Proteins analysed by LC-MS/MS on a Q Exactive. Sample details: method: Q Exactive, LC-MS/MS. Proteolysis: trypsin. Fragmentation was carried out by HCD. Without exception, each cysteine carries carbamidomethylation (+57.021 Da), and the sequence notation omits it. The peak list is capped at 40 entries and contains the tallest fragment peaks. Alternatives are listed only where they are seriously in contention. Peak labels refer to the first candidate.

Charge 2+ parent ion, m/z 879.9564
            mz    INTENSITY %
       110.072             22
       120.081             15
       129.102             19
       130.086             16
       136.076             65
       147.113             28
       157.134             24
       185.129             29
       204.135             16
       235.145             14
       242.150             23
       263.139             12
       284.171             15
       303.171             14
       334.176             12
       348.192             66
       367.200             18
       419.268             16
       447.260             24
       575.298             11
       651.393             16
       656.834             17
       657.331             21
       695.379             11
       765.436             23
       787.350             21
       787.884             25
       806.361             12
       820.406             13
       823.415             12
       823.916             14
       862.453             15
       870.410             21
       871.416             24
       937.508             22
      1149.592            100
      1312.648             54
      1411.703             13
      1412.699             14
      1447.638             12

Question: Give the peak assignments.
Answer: y_1+ +K 147.113, y_2+ +G 204.135, y_3+ +Y 367.200, y_8+ 937.508, y_10+ +PD 1149.592, y_10++ 575.298, y_11+ +Y 1312.648, y_11++ 656.834, y_14++ +AYV 823.415, b_2+ +IA 185.129, b_3+ +Y 348.192, b_4+ +V 447.260, y_1-H2O+ 129.102, y_1-NH3+ 130.086, a_2+ 157.134, a_4+ 419.268, internal YV-CO 235.145, internal YV 263.139, internal AYV 334.176, Y immonium 136.076, y_11++ isotope 657.331, y_14++ isotope 823.916

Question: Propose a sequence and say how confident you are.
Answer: IAYVYPDERTALYGK - high

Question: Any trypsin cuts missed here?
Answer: n = 1; after R9.

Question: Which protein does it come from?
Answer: Histone-lysine N-methyltransferase SETD7 (SETD7, Q8WTS6), residues 144 to 158.